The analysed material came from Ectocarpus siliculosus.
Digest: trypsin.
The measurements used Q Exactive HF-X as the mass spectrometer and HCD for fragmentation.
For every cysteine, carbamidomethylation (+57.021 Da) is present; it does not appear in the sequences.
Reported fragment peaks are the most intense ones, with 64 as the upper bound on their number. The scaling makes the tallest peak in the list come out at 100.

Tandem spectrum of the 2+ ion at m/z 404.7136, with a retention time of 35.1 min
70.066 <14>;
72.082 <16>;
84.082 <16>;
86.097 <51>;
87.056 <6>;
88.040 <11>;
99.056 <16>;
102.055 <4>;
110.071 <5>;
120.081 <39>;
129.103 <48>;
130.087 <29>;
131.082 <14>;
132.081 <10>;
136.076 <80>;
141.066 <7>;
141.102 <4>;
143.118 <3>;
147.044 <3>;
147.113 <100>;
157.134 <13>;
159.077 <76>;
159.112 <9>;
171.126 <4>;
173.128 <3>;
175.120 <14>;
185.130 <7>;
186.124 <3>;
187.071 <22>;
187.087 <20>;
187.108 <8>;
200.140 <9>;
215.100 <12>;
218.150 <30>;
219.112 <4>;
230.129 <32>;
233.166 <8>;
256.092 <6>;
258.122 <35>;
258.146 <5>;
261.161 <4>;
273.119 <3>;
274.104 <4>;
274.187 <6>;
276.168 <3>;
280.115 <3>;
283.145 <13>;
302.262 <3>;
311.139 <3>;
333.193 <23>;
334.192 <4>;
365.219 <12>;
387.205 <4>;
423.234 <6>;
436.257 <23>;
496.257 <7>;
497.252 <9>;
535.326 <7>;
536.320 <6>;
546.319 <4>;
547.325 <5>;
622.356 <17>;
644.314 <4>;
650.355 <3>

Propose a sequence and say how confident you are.
- DASVAFAK (very high)

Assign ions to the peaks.
y1 = 147.113, y2 = 218.150, y3 = 365.219, y4 = 436.257, y5 = 535.326, y6 = 622.356, b2 = 187.071, b3 = 274.104, y1-H2O = 129.103, y1-NH3 = 130.087, y2-H2O = 200.140, b3-H2O = 256.092, a1 = 88.040, a2 = 159.077, internal-SV-CO = 159.112, internal-SV = 187.108, internal-AF = 219.112, internal-ASV = 258.146, imm V = 72.082, imm K-NH3 = 84.082, imm F = 120.081